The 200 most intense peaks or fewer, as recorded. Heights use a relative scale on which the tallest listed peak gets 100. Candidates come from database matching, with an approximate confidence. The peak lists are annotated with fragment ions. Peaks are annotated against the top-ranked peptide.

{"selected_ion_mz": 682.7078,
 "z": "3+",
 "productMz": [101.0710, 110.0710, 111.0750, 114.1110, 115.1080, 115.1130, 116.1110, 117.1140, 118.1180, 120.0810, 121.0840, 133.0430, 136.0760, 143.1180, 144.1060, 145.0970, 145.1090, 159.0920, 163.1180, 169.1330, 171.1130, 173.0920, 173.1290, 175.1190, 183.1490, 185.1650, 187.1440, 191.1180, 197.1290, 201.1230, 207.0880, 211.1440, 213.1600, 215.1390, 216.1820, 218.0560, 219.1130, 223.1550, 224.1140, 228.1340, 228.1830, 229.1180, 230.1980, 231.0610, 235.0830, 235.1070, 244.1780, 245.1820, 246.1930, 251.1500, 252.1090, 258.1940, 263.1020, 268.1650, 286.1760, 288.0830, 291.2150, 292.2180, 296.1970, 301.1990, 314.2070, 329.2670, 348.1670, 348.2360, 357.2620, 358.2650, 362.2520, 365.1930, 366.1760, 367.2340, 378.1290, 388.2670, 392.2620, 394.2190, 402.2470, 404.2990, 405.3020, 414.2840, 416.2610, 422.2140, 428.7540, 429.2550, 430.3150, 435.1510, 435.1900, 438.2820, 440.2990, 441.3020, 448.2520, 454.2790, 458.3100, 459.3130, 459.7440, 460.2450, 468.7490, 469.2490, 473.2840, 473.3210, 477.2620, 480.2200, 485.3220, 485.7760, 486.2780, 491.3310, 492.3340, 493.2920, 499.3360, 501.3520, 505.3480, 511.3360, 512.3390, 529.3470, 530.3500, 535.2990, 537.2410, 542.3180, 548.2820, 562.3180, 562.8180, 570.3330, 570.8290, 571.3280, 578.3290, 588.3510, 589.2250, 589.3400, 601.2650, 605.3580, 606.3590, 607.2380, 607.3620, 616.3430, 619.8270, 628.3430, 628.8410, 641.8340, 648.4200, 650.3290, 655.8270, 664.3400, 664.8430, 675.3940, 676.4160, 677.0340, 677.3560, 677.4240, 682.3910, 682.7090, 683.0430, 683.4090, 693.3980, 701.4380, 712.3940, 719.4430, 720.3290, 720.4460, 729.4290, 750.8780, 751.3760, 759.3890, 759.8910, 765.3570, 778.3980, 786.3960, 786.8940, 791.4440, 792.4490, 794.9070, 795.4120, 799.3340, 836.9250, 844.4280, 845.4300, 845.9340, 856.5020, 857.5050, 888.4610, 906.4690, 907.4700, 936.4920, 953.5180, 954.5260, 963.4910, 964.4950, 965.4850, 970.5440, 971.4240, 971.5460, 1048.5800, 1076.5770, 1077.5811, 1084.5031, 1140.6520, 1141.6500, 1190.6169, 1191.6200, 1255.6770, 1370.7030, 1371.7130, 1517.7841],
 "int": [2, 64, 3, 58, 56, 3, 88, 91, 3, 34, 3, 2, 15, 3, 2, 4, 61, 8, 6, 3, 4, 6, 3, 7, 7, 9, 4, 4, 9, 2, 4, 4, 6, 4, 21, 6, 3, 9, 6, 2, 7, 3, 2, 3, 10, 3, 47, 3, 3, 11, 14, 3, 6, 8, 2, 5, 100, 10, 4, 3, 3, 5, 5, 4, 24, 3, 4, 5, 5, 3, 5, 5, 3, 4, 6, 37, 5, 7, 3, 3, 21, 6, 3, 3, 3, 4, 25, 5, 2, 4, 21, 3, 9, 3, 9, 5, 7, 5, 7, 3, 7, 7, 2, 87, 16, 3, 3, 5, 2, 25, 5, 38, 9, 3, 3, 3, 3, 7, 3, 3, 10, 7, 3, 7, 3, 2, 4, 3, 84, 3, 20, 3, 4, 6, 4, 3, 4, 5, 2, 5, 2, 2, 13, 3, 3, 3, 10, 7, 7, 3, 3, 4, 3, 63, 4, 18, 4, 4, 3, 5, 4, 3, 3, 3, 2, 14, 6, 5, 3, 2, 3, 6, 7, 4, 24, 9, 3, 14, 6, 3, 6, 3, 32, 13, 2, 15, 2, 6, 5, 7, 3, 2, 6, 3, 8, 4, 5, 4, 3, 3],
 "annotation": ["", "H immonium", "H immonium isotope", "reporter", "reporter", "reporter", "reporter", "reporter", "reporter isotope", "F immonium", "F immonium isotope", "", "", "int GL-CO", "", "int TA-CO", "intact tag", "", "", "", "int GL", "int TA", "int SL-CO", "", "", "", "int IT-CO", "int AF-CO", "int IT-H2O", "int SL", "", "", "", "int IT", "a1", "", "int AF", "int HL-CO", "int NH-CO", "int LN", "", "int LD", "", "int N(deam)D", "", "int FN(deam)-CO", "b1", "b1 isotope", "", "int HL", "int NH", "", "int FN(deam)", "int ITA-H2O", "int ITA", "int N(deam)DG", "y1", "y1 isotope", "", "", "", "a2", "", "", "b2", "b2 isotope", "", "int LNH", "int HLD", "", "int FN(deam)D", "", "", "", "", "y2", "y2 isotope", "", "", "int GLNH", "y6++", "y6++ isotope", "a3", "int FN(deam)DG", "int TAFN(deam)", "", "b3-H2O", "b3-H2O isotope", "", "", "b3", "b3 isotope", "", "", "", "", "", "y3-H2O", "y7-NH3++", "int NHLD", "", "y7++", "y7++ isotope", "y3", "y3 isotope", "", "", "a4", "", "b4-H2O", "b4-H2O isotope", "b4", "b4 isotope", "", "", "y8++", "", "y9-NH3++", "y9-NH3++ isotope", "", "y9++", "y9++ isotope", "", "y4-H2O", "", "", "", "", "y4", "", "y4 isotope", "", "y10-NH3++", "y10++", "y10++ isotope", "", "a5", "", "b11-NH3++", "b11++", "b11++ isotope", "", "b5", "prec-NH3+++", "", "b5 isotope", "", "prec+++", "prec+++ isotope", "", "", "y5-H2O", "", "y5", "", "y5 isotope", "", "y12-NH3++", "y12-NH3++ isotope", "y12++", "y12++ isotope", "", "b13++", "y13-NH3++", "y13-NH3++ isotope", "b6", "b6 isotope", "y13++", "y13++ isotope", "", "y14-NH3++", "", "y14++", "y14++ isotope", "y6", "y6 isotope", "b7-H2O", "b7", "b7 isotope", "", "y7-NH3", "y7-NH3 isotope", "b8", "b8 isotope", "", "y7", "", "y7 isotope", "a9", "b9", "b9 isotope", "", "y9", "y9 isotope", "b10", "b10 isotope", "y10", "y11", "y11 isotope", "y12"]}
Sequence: (itraq4)-VITAFN(deam)DGLNHLDSLK(itraq4)
Conf.: 0.99
Formula: C86[13C]6H148N22[15N]2O28; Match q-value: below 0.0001; Observed mass: 2045.102 Da

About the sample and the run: The biological material was derived from Mus musculus. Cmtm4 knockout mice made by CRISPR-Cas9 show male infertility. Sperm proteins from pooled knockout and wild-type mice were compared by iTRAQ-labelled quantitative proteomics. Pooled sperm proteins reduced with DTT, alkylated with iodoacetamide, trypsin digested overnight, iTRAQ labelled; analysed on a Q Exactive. Experimental condition: material: sperm; itraq mix: Cmtm4 knockout and wild type. The peptides result from digestion with trypsin. Data acquired on Q Exactive.